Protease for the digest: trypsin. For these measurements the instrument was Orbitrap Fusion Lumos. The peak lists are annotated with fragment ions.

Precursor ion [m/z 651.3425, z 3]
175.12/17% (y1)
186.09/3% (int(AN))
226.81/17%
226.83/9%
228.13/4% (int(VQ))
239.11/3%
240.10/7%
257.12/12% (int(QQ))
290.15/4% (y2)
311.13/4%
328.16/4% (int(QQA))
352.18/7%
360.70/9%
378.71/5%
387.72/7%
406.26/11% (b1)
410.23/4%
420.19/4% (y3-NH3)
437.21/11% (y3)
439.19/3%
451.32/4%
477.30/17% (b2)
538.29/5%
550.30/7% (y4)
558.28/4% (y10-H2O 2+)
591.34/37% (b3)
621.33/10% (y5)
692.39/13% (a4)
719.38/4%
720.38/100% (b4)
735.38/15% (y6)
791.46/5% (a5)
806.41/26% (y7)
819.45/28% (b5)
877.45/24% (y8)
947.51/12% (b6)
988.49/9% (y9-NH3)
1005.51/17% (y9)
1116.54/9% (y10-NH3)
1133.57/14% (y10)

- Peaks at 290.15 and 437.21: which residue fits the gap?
  The spacing comes out at 147.06. That corresponds to phenylalanine (F), residue mass 147.07.

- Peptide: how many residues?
  The peptide has 15 residues.

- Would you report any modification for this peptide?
  Yes, it bears a TMTpro tag on the N-terminus.

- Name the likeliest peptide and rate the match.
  {"(tmtpro)-TANEVQQAANAIFDR": 0.99}

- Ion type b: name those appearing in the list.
  b1, b2, b3, b4, b5 and b6.

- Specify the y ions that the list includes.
  y1, y2, y3, y4, y5, y6, y7, y8, y9 and y10.

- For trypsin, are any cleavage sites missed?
  None.